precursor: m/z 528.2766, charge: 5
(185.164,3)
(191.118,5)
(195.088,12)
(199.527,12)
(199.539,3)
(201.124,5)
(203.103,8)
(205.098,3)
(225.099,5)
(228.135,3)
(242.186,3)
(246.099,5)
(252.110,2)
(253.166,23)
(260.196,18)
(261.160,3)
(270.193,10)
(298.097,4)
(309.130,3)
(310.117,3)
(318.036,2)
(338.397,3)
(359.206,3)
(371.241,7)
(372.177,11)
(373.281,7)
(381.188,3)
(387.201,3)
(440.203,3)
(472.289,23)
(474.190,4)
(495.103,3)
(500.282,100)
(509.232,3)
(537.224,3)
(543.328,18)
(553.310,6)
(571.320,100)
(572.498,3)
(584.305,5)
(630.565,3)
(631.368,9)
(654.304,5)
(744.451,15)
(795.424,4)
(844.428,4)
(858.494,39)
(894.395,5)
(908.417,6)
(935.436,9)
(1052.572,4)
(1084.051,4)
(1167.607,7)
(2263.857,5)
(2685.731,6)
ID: LRTEAFGC[Carbamidomethyl]HSIVVDGHNIEELLK - 99%
Molecular formula: C115H185N33O36S
Cleavages seen: 12 of 22
Measured neutral mass: 2636.347 Da
Order not fixed by the main ion series: L1-R2, F6-C8, H9-V13, G15-H16, L22-K23
Peak annotations:
571.320,b5
500.282,b4
858.494,y7
472.289,a4
253.166,b2-NH3
543.328,a5
260.196,y2
744.451,y6
195.088,GH internal
372.177,IEE internal
270.193,b2
935.436,b8
631.368,y5
371.241,b3
373.281,y3
1167.607,y10
553.310,b5-H2O
584.305,y10 2+
201.124,SI internal
225.099,HS internal
1052.572,y9
298.097,C[Carbamidomethyl]H internal
310.117,DGH internal
387.201,RTE internal
205.098,FG internal
228.135,NI internal
309.130,GHN internal
242.186,y2-H2O
252.110,HN internal

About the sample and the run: The sample comes from Schistosoma mansoni. Recorded for this sample: material: esophageal fragment; time: adult, 45 days after mouse infection. Proteins were proteolysed with trypsin.